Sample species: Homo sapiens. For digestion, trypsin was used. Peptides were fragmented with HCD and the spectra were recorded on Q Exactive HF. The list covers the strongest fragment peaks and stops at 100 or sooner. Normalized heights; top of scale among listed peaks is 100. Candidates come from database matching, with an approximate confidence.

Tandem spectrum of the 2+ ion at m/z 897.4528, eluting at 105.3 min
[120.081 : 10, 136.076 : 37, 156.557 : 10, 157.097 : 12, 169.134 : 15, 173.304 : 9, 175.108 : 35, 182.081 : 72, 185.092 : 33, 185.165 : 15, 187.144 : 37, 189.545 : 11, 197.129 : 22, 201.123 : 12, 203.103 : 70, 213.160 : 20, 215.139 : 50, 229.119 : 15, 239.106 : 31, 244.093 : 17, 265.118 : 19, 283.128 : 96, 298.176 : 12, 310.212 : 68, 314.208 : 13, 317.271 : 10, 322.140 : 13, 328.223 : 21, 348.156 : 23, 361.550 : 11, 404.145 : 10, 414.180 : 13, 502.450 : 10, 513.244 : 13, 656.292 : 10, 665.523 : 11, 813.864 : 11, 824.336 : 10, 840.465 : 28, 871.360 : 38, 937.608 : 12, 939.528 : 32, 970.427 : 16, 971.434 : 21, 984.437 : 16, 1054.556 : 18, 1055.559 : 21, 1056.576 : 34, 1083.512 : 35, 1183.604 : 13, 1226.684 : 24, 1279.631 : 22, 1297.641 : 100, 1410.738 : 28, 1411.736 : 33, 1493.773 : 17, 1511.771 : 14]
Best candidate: LTLVFEHVDQDLTTY, near certain
Chemical formula: C82H124N18O27
Monoisotopic mass: 1792.8883 Da
Bond coverage: 9 of 14
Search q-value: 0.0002
Protein: Cyclin-dependent kinase 6 (CDK6, Q00534)
Position in protein: 94-108
Taxon: Homo sapiens
Precursor neutral mass: 1792.891 Da
Cleavage: one end was not made by the enzyme
Residues the ladder does not order: L1-T2, V4-H7, Q10-D11
Peak annotations: imm(F) (120.081), imm(Y) (136.076), internal TT-CO (175.108), y1 (182.081), internal TT-H2O (185.092), internal LV-CO (185.165), a2 (187.144), b2-H2O (197.129), internal DL-CO (201.123), internal TT (203.103), internal LV (213.160), b2 (215.139), internal DL (229.119), internal DQ (244.093), y2-H2O (265.118), y2 (283.128), b3-H2O (310.212), internal TLV (314.208), b3 (328.223), internal FEH (414.180), internal VFEH (513.244), b7 (840.465), b8 (939.528), b9 (1054.556), b9+i (1055.559), b11-H2O (1279.631), b11 (1297.641), b12 (1410.738), b12+i (1411.736), b13-H2O (1493.773), b13 (1511.771)